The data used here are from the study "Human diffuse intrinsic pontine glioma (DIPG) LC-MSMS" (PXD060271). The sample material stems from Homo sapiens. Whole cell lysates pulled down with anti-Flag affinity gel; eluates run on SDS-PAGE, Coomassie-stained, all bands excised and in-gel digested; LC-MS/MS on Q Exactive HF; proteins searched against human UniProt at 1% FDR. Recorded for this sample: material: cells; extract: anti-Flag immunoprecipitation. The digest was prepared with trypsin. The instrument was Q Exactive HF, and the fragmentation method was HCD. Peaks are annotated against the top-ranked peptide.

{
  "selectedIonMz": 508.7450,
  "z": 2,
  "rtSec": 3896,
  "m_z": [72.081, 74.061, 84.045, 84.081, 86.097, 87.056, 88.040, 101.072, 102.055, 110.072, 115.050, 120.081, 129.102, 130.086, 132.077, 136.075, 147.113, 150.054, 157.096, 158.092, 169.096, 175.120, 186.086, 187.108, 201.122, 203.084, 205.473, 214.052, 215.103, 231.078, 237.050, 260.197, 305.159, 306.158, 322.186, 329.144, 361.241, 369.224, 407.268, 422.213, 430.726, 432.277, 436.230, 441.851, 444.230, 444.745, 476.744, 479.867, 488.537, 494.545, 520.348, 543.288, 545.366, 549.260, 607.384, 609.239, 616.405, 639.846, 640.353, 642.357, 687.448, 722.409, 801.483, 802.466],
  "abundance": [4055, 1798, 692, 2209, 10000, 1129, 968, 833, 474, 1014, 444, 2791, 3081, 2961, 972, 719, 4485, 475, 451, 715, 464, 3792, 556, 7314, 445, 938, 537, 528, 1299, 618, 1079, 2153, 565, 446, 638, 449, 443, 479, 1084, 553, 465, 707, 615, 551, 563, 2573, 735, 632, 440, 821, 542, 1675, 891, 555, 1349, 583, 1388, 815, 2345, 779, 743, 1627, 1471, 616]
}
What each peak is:
ion	m/z
y1 +K	147.113
y2 +L	260.197
y3 +F	407.268
y4 +L	520.348
y5 +S	607.384
y6 +D	722.409
y1-H2O	129.102
y1-NH3	130.086
b2-CH4SO	231.078
prec-CH4SO++	476.744
imm. K-NH3	84.081
imm. L/I	86.097
imm. D	88.040
imm. F	120.081
Best match: M[Oxidation]M[Oxidation]DSLFLK
Confidence: 0.99
Elemental formula: C44H73N9O14S2
Calculated mass: 1015.4718 Da
Explained intensity: 39%
Backbone bonds with an ion: 6 of 7
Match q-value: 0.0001
Taxon: Homo sapiens
Measured neutral mass: 1015.475 Da